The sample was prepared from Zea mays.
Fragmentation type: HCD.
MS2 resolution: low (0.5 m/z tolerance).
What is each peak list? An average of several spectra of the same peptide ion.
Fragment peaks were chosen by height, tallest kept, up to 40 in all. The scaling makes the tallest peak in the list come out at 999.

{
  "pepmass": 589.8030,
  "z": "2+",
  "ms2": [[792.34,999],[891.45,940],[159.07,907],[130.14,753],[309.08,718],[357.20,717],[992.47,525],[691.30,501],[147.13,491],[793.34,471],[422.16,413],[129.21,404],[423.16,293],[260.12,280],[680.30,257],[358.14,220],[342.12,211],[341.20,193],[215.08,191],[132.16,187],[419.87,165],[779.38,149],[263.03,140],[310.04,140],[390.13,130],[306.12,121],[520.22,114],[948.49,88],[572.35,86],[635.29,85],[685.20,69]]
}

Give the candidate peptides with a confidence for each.
WTVTGNMTLR
How sure: confident, 99%
Other candidates: none in contention

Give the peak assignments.
792.34: y7, 891.45: y8, 992.47: y9, 691.30: y6, 793.34: y7 isotope, 260.12: a2, 520.22: y4

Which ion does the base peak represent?
Ion: y7. m/z: 792.34. Corresponds to the last 7 residues (TGNMTLR), charge 1+.